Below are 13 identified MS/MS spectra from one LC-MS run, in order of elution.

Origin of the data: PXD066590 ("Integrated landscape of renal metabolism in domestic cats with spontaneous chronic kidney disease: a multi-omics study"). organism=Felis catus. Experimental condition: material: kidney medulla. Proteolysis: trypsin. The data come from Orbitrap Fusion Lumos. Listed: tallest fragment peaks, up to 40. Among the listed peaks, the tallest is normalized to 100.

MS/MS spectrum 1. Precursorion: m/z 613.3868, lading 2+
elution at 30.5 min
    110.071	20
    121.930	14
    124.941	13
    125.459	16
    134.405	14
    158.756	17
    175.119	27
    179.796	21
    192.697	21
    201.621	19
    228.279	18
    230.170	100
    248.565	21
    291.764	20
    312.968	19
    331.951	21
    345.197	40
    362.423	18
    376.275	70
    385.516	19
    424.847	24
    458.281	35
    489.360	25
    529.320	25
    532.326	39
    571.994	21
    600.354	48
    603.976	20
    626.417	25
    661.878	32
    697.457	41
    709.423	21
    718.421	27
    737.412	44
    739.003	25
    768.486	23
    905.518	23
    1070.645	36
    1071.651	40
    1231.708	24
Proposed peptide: [TMT6plex]-DIAAHIK[TMT6plex] (99%)
Modified residues: a TMT 6/10/11-plex tag on the N-terminus and a TMT 6/10/11-plex tag on K7 | Molecular formula: C50[13C]8H98N12[15N]2O14 | Calculated monoisotopic mass: 1224.7596 Da
Ions assigned: [(110.071, "H immonium"), (230.170, "whole tag"), (345.197, "b1"), (376.275, "y1"), (458.281, "b2"), (489.360, "y2"), (529.320, "b3"), (600.354, "b4"), (626.417, "y3"), (697.457, "y4"), (709.423, "a5"), (737.412, "b5"), (768.486, "y5")]

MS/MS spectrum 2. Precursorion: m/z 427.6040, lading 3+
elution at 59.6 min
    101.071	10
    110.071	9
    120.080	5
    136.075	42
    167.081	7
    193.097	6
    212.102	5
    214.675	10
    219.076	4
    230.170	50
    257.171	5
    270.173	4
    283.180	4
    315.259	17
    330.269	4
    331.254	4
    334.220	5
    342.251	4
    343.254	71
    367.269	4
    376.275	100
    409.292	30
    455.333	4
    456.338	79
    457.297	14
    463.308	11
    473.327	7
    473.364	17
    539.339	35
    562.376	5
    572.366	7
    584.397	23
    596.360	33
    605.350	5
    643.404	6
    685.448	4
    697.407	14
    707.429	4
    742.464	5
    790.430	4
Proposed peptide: [TMT6plex]-LIQTGYK[TMT6plex] (99%)
Modified residues: a TMT 6/10/11-plex tag on the N-terminus and a TMT 6/10/11-plex tag on K7 | Molecular formula: C54[13C]8H103N11[15N]2O15 | Calculated monoisotopic mass: 1279.7906 Da
Ions assigned: [(101.071, "Q immonium"), (136.075, "Y immonium"), (230.170, "whole tag"), (270.173, "y2(2+)"), (315.259, "a1"), (343.254, "b1"), (376.275, "y1"), (456.338, "b2"), (539.339, "y2"), (584.397, "b3"), (596.360, "y3"), (685.448, "b4"), (697.407, "y4"), (742.464, "b5")]

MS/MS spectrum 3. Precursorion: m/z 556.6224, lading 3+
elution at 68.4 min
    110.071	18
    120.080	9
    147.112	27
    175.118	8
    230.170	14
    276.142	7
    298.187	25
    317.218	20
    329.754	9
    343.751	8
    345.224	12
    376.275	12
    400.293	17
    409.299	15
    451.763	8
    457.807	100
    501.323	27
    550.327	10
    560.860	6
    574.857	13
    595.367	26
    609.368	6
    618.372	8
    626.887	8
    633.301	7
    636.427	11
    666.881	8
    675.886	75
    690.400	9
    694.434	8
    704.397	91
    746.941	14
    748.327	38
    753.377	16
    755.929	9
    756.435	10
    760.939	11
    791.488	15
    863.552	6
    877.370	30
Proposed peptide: [TMT6plex]-C[Carbamidomethyl]GWDEPVHIAVR (99%)
Modified residues: a TMT 6/10/11-plex tag on the N-terminus and carbamidomethylation on C1 | Molecular formula: C71[13C]4H115N20[15N]O20S | Calculated monoisotopic mass: 1666.8453 Da
Ions assigned: [(110.071, "H immonium"), (175.118, "y1"), (230.170, "whole tag"), (298.187, "y5(2+)"), (345.224, "y3"), (451.763, "y8-H2O(2+)"), (595.367, "y5"), (633.301, "b3"), (694.434, "y6"), (748.327, "b4"), (791.488, "y7"), (877.370, "b5")]

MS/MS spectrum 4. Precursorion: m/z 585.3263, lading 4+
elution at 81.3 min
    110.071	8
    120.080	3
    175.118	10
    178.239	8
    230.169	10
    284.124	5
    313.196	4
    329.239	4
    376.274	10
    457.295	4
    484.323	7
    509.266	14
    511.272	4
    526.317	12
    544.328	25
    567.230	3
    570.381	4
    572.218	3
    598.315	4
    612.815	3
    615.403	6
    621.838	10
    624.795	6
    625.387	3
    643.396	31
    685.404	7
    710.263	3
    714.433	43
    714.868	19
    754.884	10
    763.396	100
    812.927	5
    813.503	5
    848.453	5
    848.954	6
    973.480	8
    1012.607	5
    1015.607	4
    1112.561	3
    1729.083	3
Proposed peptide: [TMT6plex]-GGLSVAVPGEIRGYELAHQR (99%)
Modified residues: a TMT 6/10/11-plex tag on the N-terminus | Molecular formula: C100[13C]4H169N30[15N]O30 | Calculated monoisotopic mass: 2337.2756 Da
Ions assigned: [(110.071, "H immonium"), (175.118, "y1"), (230.169, "whole tag"), (284.124, "internal PGE"), (457.295, "b3"), (509.266, "y13(3+)"), (511.272, "y4"), (526.317, "b4-H2O"), (544.328, "b4"), (615.403, "a5"), (621.838, "y10(2+)"), (625.387, "b5-H2O"), (643.396, "b5"), (714.433, "b6"), (714.868, "y12(2+)"), (754.884, "y13-NH3(2+)"), (763.396, "y13(2+)"), (812.927, "y14(2+)"), (813.503, "b7"), (848.453, "y15(2+)"), (848.954, "y15(2+)+i"), (973.480, "y8"), (1112.561, "y9-NH3")]

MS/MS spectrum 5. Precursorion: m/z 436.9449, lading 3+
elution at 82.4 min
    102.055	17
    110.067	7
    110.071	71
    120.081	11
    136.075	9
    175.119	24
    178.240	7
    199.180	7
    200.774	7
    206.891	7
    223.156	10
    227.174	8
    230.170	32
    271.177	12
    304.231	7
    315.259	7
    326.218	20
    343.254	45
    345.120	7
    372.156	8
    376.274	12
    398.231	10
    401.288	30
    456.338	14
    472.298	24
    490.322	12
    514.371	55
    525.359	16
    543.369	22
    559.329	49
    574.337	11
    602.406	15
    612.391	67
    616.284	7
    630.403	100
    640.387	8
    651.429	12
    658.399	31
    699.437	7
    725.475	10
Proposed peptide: [TMT6plex]-LESVHIILR (99%)
Modified residues: a TMT 6/10/11-plex tag on the N-terminus | Molecular formula: C57[13C]4H106N15[15N]O15 | Calculated monoisotopic mass: 1307.8128 Da
Ions assigned: [(102.055, "E immonium"), (110.071, "H immonium"), (175.119, "y1"), (199.180, "internal II-CO"), (227.174, "internal II"), (230.170, "whole tag"), (271.177, "y2-NH3"), (315.259, "a1"), (326.218, "y5(2+)"), (343.254, "b1"), (398.231, "b5(2+)"), (401.288, "y3"), (472.298, "b2"), (514.371, "y4"), (559.329, "b3"), (630.403, "a4"), (640.387, "b4-H2O"), (651.429, "y5"), (658.399, "b4")]

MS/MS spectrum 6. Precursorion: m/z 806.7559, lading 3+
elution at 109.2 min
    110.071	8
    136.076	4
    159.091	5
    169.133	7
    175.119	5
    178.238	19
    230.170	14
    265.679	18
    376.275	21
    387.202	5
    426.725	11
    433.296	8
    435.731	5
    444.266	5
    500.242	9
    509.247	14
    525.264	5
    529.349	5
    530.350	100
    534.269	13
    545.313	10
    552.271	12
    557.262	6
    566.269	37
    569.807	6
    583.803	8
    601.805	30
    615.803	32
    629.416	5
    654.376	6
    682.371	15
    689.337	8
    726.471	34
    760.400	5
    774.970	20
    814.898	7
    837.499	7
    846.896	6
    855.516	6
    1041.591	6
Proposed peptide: [TMT6plex]-DVTHSTM[Oxidation]NVFWEPVPGK[TMT6plex] (99%)
Modified residues: a TMT 6/10/11-plex tag on the N-terminus, oxidation on M7 and a TMT 6/10/11-plex tag on K17 | Molecular formula: C104[13C]8H170N24[15N]2O31S | Calculated monoisotopic mass: 2417.2455 Da
Ions assigned: [(110.071, "H immonium"), (159.091, "W immonium"), (230.170, "whole tag"), (265.679, "y3(2+)"), (376.275, "y1"), (426.725, "b6-H2O(2+)"), (433.296, "y2"), (435.731, "b6(2+)"), (444.266, "b2"), (500.242, "b7-H2O(2+)"), (509.247, "b7(2+)"), (530.350, "y3"), (545.313, "b3"), (557.262, "b8-H2O(2+)"), (566.269, "b8(2+)"), (615.803, "b9(2+)"), (629.416, "y4"), (654.376, "a4"), (682.371, "b4"), (689.337, "b10(2+)"), (726.471, "y5"), (837.499, "y6-H2O"), (846.896, "b12(2+)"), (855.516, "y6"), (1041.591, "y7")]

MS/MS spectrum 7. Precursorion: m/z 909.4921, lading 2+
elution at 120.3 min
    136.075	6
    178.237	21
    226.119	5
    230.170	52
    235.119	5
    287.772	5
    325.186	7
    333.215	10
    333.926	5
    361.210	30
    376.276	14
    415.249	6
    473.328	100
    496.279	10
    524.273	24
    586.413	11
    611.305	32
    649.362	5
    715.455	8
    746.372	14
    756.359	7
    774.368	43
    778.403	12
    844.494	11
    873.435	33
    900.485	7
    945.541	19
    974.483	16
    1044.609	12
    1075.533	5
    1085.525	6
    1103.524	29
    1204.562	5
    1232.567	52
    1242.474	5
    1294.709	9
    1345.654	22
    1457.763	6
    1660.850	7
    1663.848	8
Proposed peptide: [TMT6plex]-MYSYVTEELPK[TMT6plex] (99%)
Modified residues: a TMT 6/10/11-plex tag on the N-terminus and a TMT 6/10/11-plex tag on K11 | Molecular formula: C78[13C]8H134N14[15N]2O24S | Calculated monoisotopic mass: 1816.9687 Da
Ions assigned: [(136.075, "Y immonium"), (230.170, "whole tag"), (333.215, "a1"), (361.210, "b1"), (376.276, "y1"), (473.328, "y2"), (496.279, "a2"), (524.273, "b2"), (586.413, "y3"), (611.305, "b3"), (715.455, "y4"), (746.372, "a4"), (756.359, "b4-H2O"), (774.368, "b4"), (844.494, "y5"), (873.435, "b5"), (900.485, "precursor-H2O(2+)"), (945.541, "y6"), (974.483, "b6"), (1044.609, "y7"), (1075.533, "a7"), (1085.525, "b7-H2O"), (1103.524, "b7"), (1232.567, "b8"), (1294.709, "y9"), (1345.654, "b9"), (1457.763, "y10")]

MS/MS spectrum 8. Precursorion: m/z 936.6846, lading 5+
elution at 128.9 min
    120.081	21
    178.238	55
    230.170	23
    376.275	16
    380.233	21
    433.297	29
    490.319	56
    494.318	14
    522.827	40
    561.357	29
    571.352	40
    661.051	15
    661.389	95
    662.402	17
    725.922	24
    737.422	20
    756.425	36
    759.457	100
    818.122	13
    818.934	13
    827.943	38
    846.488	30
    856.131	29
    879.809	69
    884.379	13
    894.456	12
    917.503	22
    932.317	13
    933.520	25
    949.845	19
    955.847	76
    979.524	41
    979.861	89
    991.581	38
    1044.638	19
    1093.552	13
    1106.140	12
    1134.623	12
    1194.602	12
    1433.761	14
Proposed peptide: [TMT6plex]-K[TMT6plex]EGITGPPPDSSK[TMT6plex]PMGPSDAIDALSSDFTC[Carbamidomethyl]SSPTAGGK[TMT6plex] (99%)
Modified residues: a TMT 6/10/11-plex tag on the N-terminus, a TMT 6/10/11-plex tag on K1, a TMT 6/10/11-plex tag on K13, carbamidomethylation on C30 and a TMT 6/10/11-plex tag on K38 | Molecular formula: C190[13C]16H332N46[15N]4O68S2 | Calculated monoisotopic mass: 4678.3918 Da
Ions assigned: [(120.081, "F immonium"), (230.170, "whole tag"), (376.275, "y1"), (380.233, "y6(2+)"), (433.297, "y2"), (490.319, "y3"), (494.318, "b5(2+)"), (522.827, "b6(2+)"), (561.357, "y4"), (571.352, "b7(2+)"), (661.389, "b13(3+)"), (662.402, "y5"), (725.922, "b10(2+)"), (737.422, "b15(3+)"), (756.425, "b16(3+)"), (759.457, "y6"), (846.488, "y7"), (856.131, "b19(3+)"), (879.809, "b20(3+)"), (917.503, "b21(3+)"), (933.520, "y8"), (955.847, "b22(3+)"), (979.524, "b23(3+)"), (979.861, "b23(3+)+i"), (991.581, "b13(2+)"), (1044.638, "b6"), (1093.552, "y9"), (1194.602, "y10")]

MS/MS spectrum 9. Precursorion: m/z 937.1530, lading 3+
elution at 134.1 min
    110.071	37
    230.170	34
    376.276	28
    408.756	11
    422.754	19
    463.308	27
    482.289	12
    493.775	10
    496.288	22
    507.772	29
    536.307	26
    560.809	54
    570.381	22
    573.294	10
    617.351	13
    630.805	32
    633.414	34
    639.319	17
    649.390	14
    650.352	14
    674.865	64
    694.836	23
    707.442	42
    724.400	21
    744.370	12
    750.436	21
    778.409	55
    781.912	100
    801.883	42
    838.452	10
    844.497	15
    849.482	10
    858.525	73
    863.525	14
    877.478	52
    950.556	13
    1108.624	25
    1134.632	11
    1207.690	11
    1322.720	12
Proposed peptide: [TMT6plex]-AYWQVHMDQVDVGTSLTLC[Carbamidomethyl]K[TMT6plex] (99%)
Modified residues: a TMT 6/10/11-plex tag on the N-terminus, carbamidomethylation on C19 and a TMT 6/10/11-plex tag on K20 | Molecular formula: C119[13C]8H199N29[15N]2O36S2 | Calculated monoisotopic mass: 2808.4345 Da
Ions assigned: [(110.071, "H immonium"), (230.170, "whole tag"), (376.276, "y1"), (507.772, "b6(2+)"), (536.307, "y2"), (573.294, "b7(2+)"), (630.805, "b8(2+)"), (649.390, "y3"), (650.352, "b3"), (694.836, "b9(2+)"), (744.370, "b10(2+)"), (750.436, "y4"), (778.409, "b4"), (801.883, "b11(2+)"), (849.482, "a5"), (863.525, "y5"), (877.478, "b5"), (950.556, "y6"), (1108.624, "y8"), (1207.690, "y9"), (1322.720, "y10")]

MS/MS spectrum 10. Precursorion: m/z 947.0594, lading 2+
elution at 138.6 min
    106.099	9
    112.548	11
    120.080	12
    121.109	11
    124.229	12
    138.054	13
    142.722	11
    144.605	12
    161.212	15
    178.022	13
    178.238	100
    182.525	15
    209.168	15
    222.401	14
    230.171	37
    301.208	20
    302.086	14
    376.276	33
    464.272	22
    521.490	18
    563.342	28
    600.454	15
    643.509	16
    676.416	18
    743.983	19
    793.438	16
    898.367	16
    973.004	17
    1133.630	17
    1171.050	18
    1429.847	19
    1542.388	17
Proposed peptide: [TMT6plex]-AYVLGSEALAAELK[TMT6plex] (90%)
Modified residues: a TMT 6/10/11-plex tag on the N-terminus and a TMT 6/10/11-plex tag on K14 | Molecular formula: C81[13C]8H147N17[15N]2O25 | Calculated monoisotopic mass: 1892.1025 Da
Ions assigned: [(230.171, "whole tag"), (301.208, "b1"), (376.276, "y1"), (464.272, "b2"), (563.342, "b3"), (676.416, "b4"), (1133.630, "b9"), (1429.847, "y12")]

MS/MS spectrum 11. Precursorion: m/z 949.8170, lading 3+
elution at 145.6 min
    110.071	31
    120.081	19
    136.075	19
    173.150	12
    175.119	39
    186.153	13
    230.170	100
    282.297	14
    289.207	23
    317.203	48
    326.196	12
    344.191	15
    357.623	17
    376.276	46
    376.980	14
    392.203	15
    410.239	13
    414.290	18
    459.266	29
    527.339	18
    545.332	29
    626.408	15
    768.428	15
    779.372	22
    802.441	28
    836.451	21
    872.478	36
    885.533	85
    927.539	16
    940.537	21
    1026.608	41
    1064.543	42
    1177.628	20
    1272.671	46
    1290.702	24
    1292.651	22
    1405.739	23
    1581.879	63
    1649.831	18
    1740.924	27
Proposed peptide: [TMT6plex]-AIMPM[Oxidation]YPANHADIIFDITEGNLR (90%)
Modified residues: a TMT 6/10/11-plex tag on the N-terminus and oxidation on M5 | Molecular formula: C124[13C]4H200N31[15N]O37S2 | Calculated monoisotopic mass: 2846.4298 Da
Ions assigned: [(110.071, "H immonium"), (120.081, "F immonium"), (136.075, "Y immonium"), (175.119, "y1"), (230.170, "whole tag"), (414.290, "b2"), (459.266, "y4"), (545.332, "b3"), (779.372, "b12(2+)"), (802.441, "y7"), (1064.543, "y9"), (1177.628, "y10"), (1290.702, "y11"), (1405.739, "y12")]

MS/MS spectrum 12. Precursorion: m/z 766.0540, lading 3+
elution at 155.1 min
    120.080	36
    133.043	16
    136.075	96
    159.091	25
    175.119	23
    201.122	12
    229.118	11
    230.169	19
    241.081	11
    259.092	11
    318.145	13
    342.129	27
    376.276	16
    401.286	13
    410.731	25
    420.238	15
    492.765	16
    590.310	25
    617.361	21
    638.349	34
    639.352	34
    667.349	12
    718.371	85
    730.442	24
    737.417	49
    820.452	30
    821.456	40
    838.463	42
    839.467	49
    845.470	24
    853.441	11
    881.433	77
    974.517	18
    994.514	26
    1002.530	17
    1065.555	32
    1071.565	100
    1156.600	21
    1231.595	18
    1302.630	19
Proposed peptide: [TMT6plex]-SWSQYLAC[Carbamidomethyl]PEDISELLR (99%)
Modified residues: a TMT 6/10/11-plex tag on the N-terminus and carbamidomethylation on C8 | Molecular formula: C99[13C]4H159N24[15N]O32S | Calculated monoisotopic mass: 2295.1408 Da
Ions assigned: [(133.043, "C(cam) immonium"), (136.075, "Y immonium"), (159.091, "W immonium"), (175.119, "y1"), (201.122, "internal IS"), (229.118, "internal DI"), (230.169, "whole tag"), (342.129, "internal PED"), (401.286, "y3"), (590.310, "b3"), (617.361, "y5"), (718.371, "b4"), (730.442, "y6"), (845.470, "y7"), (853.441, "a5"), (881.433, "b5"), (974.517, "y8"), (994.514, "b6"), (1065.555, "b7"), (1071.565, "y9"), (1231.595, "y10"), (1302.630, "y11")]

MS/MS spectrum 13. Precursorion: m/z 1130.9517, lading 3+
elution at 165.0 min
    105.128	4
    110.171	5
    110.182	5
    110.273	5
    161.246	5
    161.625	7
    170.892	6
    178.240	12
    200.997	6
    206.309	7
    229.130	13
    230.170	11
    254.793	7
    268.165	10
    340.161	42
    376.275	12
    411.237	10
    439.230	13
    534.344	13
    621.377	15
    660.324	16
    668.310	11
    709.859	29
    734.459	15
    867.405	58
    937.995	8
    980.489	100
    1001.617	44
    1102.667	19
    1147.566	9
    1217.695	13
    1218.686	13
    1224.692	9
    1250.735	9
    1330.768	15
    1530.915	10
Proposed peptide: [TMT6plex]-FMC[Carbamidomethyl]AQLPNQVLESISIIDTPGILSGTK[TMT6plex] (90%)
Modified residues: a TMT 6/10/11-plex tag on the N-terminus, carbamidomethylation on C3 and a TMT 6/10/11-plex tag on K27 | Molecular formula: C145[13C]8H254N34[15N]2O45S2 | Calculated monoisotopic mass: 3389.8344 Da
Ions assigned: [(230.170, "whole tag"), (268.165, "internal PGI"), (340.161, "internal PNQ"), (376.275, "y1"), (439.230, "internal PNQV"), (534.344, "y3"), (621.377, "y4"), (668.310, "b3"), (734.459, "y5"), (867.405, "b5"), (980.489, "b6"), (1001.617, "y8"), (1102.667, "y9"), (1217.695, "y10"), (1330.768, "y11")]